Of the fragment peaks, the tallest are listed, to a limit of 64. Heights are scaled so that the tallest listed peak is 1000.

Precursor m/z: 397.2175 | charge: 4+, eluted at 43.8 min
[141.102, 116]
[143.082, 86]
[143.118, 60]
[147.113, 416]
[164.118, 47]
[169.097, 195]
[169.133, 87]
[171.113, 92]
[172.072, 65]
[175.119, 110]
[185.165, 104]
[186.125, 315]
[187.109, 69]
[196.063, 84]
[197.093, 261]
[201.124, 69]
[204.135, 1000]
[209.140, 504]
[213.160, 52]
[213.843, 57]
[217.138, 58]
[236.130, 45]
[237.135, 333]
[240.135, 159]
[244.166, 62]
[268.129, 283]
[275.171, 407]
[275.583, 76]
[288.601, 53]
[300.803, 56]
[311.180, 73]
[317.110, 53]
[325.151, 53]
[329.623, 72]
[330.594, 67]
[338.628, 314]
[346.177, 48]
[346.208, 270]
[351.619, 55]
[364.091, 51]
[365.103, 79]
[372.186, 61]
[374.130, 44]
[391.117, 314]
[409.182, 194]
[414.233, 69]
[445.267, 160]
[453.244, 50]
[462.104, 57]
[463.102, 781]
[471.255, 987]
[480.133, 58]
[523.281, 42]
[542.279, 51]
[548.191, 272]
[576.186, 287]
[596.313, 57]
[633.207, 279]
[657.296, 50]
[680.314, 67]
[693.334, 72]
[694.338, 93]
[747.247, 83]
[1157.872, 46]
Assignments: 147.11 is y(1) +K; 204.14 is y(2) +G; 201.12 is b(2) +SL; 372.19 is b(4) +GN; 471.26 is b(5) +V; 186.13 is y(2)-H2O; 187.11 is y(2)-NH3; 240.14 is b(3)-H2O; 453.24 is b(5)-H2O
Interpretation: SLGNVIDPDTIISGGK
Estimated probability: 90%
Close rivals: none
PTMs: none | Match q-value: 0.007 | Protein match: Isoleucine--tRNA ligase, mitochondrial (Iars2, A0A0G2K261) | Residues: 668-683 | Precursor neutral mass: 1584.841 Da | Order not shown by the fragments: S1-L2, G3-N4, I6-G14

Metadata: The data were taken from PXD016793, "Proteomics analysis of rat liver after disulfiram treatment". In terms of species, the sample is from Rattus norvegicus. Proteins were subjected to digestion with trypsin. The peptide ions were fragmented by HCD; the mass spectrometer was Q Exactive.